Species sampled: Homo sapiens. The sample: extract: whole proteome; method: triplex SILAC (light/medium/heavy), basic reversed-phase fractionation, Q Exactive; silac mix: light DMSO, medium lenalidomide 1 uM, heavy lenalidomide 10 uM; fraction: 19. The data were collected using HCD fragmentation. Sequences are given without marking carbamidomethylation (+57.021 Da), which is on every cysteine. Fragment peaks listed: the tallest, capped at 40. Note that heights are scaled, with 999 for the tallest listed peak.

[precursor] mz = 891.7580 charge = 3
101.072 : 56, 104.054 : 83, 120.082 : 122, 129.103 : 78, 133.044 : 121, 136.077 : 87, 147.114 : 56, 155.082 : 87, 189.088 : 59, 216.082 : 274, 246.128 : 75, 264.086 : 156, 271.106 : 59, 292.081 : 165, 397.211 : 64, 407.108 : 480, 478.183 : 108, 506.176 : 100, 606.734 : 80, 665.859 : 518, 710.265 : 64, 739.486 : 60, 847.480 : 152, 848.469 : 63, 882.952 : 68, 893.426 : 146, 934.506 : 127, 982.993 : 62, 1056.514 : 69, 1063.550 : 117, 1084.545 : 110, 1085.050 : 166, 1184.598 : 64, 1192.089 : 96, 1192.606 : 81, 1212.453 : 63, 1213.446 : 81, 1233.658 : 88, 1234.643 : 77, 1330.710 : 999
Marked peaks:
ion	m/z
y1	147.11
y7	847.48
y8	934.51
y9	1063.55
y11	1233.66
y12	1330.71
y12²⁺	665.86
y20²⁺	1084.55
b2	292.08
b3	407.11
b4	506.18
b6	710.27
y1-H2O	129.10
b11-H2O	1212.45
b11-NH3	1213.45
a1	133.04
a2	264.09
a4	478.18
PG internal	155.08
PGIE internal	397.21
Imm-Q	101.07
Imm-M	104.05
Imm-F	120.08
y20²⁺ isotope	1085.05
Match: CMDVGFTMSNSIPGIESPFEQAKK (probable, 90%)
Mods: only the fixed ones | Elemental formula: C115H181N29O38S3 | Calculated mass: 2672.2284 Da | Mass error: +8.9 ppm | Source protein: X-ray repair cross-complementing protein 5 (XRCC5, P13010) | Position in protein: 13-36 | Species: Homo sapiens | Neutral mass: 2672.252 Da